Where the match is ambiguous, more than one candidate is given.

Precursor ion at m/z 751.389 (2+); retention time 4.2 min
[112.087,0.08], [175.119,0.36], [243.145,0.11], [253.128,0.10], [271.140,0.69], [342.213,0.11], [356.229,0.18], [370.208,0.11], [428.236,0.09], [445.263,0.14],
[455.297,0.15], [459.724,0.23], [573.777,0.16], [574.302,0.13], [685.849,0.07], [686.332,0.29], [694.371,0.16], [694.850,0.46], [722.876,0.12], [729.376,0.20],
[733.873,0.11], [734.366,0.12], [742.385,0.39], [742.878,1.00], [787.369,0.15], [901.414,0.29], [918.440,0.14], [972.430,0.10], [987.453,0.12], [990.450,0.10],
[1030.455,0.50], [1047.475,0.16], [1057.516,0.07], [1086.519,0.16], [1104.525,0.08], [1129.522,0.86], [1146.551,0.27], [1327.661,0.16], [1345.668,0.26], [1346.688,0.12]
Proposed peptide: IK(gg)VENTEENRR
Probability: 99%
Mods: a diglycine remnant of ubiquitin on K2 | Molecular formula: C60H104N22O23 | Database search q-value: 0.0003 | Neutral mass: 1500.763 Da
What each peak is: {"y1": 175.119, "y3": 445.263, "y4": 574.302, "y7": 918.440, "y7^2+": 459.724, "y8": 1047.475, "y9": 1146.551, "y9^2+": 573.777, "y10^2+": 694.850, "b2": 356.229, "b3": 455.297, "b8": 1057.516, "b10": 1327.661, "y3-NH3": 428.236, "y6-NH3": 787.369, "y7-NH3": 901.414, "y8-NH3": 1030.455, "y9-NH3": 1129.522, "y10-H2O^2+": 685.849, "precursor-H2O^2+": 742.385, "precursor-NH3^2+": 742.878, "int K(gg)V": 342.213, "R-NH3 immonium": 112.087}

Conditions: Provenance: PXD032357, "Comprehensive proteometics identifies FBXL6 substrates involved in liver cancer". The sample material stems from Mus musculus. Proteins were digested with trypsin. Acquired on Orbitrap Fusion with HCD.